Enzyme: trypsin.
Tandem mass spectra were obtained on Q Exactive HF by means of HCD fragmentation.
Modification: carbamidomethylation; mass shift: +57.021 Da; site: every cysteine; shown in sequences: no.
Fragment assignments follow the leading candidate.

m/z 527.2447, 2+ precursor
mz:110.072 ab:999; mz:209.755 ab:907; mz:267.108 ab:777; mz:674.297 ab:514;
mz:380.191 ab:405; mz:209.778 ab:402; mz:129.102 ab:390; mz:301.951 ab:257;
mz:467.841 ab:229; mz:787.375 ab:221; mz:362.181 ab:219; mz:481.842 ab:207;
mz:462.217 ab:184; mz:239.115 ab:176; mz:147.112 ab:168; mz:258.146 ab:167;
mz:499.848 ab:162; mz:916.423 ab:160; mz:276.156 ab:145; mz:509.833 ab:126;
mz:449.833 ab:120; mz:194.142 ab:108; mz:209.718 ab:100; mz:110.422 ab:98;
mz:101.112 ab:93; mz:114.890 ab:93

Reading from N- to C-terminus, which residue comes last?
Lysine [K].

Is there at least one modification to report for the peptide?
The answer is no.

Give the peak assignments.
147.112 -> y1 | 276.156 -> y2 | 462.217 -> y4 | 674.297 -> y6 | 787.375 -> y7 | 916.423 -> y8 | 267.108 -> b2 | 380.191 -> b3 | 129.102 -> y1-H2O | 258.146 -> y2-H2O | 362.181 -> b3-H2O | 239.115 -> a2 | 110.072 -> imm H

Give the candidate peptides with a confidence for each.
1. HEIPDGEEK	very high, 99%